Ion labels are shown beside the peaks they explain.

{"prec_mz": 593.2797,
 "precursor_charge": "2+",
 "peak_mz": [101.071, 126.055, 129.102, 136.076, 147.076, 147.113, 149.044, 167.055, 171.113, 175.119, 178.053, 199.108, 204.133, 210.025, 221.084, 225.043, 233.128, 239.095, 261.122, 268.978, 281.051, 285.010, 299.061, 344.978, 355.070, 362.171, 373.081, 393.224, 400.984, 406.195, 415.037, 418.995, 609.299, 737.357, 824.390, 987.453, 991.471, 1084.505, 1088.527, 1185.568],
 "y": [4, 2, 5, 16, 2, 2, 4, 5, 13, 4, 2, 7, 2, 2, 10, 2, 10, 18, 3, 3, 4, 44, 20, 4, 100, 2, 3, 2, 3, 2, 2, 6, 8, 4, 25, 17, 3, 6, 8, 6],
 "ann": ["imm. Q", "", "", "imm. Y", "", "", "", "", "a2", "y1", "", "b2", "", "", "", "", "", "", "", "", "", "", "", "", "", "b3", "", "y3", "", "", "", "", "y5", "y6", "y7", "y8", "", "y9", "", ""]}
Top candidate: TPYSQSEAFR [firm]
PTMs: none
Theoretical neutral mass: 1184.5462 Da
Explained intensity: 28%
Cleavages seen: 7 of 9
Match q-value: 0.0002
Observed mass: 1184.545 Da
Stretches of unproven order: S6-E7, A8-F9

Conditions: Enzymatic digestion was performed using trypsin. Instrument used: Orbitrap Fusion. Where isotope peaks gave a fragment's charge, it was converted to its singly charged m/z.